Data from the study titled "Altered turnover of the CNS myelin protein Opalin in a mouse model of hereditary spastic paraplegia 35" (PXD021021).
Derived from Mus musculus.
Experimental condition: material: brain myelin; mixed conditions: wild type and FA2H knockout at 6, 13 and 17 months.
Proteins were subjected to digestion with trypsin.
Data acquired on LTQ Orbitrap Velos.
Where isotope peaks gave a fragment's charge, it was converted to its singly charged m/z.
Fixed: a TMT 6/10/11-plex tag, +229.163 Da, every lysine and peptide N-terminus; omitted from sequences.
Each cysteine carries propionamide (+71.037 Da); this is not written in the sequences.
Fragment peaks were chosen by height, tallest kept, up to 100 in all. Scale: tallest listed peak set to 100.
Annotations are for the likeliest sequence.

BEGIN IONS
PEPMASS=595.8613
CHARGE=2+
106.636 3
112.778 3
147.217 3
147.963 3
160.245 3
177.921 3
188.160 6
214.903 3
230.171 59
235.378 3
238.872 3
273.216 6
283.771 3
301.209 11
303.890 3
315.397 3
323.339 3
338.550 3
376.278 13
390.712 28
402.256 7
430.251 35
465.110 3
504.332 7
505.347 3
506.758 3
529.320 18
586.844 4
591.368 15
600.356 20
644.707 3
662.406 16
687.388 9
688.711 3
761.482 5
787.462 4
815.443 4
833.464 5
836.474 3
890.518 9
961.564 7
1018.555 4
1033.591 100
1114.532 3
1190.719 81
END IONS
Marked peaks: p = 1190.719, tag ion = 230.171, b2 = 430.251, b4 = 600.356, b3 = 529.320, y4 = 662.406, y3 = 591.368, y1 = 376.278, b1 = 301.209, y6 = 890.518, b5 = 687.388, a2 = 402.256, y2 = 504.332, a1 = 273.216, y5 = 761.482, b6 = 815.443
Peptide candidates:
1. AEVASQK | 99%
Mods: only the fixed ones
Chemical formula: C46[13C]8H93N11[15N]2O16
Share of listed intensity explained: 59%
Bonds covered: 6 of 6
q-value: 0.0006
Protein match: Band 4.1-like protein 2 (Epb41l2, O70318)
Species: Mus musculus
Precursor neutral mass: 1189.708 Da